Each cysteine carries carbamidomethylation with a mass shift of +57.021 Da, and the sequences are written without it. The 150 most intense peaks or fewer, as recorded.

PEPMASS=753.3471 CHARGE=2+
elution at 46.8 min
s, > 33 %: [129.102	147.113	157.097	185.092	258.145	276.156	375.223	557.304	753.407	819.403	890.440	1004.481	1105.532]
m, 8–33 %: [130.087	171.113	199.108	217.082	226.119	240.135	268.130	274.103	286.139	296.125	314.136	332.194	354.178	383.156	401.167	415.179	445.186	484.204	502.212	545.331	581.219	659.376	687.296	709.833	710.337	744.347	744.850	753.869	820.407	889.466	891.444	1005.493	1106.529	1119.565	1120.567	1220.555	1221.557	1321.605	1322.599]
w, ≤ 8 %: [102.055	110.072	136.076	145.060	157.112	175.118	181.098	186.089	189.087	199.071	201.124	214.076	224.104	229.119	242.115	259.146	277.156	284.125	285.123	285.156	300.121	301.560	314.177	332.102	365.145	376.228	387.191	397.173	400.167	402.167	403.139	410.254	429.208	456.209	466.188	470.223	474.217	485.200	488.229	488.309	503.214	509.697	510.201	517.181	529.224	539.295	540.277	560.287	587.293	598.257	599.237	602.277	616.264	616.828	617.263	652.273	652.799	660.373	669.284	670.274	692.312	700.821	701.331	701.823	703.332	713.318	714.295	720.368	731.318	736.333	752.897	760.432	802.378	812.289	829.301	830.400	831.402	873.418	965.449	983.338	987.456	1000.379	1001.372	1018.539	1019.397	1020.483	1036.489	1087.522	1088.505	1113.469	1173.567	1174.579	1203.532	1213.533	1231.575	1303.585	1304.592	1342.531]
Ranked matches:
1) SPTDTNACNGIVEK 0.99
Formula: C60H100N18O25S
Calculated mass: 1504.6828 Da
Mass error: -2.1 ppm
Explained intensity: 64%
From protein: MD-2-related lipid-recognition domain-containing protein (DPMN_088796, A0A9D4QY75)
Residues: 85-98
Neutral mass: 1504.680 Da
Specificity: one end was not made by the enzyme
Fragment matches:
ion	m/z
imm E	102.06
y1-H2O	129.10
y1-NH3	130.09
y1	147.11
a2	157.10
int GI	171.11
int PT-H2O	181.10
b2	185.09
int NA	186.09
int TD-CO	189.09
int TD-H2O	199.07
int PT	199.11
int VE-CO	201.12
int TD	217.08
int VE	229.12
a3	258.15
a3 13C	259.15
b3-H2O	268.13
y2	276.16
y2 13C	277.16
int NGI	285.16
b3	286.14
int PTD-H2O	296.13
int PTD	314.14
int CNG	332.10
y3	375.22
y3 13C	376.23
b4-H2O	383.16
b4	401.17
b4 13C	402.17
int ACNG	403.14
int PTDT	415.18
int CNGI	445.19
a5	474.22
b5-H2O	484.20
y4	488.31
b5	502.21
b5 13C	503.21
int PTDTN	529.22
y5	545.33
b6-NH3	599.24
b6	616.26
b6 13C	617.26
y12-NH3++	652.80
y6	659.38
b7-H2O	669.28
b7-NH3	670.27
b7	687.30
y13-H2O++	700.82
y13++	709.83
y13++ 13C	710.34
p-H2O++	744.35
p-H2O++ 13C	744.85
y7-NH3	802.38
y7	819.40
y7 13C	820.41
y8-NH3	873.42
y8	890.44
y8 13C	891.44
y9-NH3	987.46
b10-H2O	1000.38
b10-NH3	1001.37
y9	1004.48
y10-H2O	1087.52
y10-NH3	1088.51
y10	1105.53
y10 13C	1106.53
b11-H2O	1113.47
y11-NH3	1203.53
y11	1220.56
y11 13C	1221.56
y12-H2O	1303.59
y12-H2O 13C	1304.59
y12	1321.61
y12 13C	1322.60

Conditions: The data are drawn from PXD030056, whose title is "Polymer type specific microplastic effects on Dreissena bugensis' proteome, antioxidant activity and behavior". Sample species: Dreissena rostriformis bugensis. The protease here was trypsin. MS used: Q Exactive HF-X.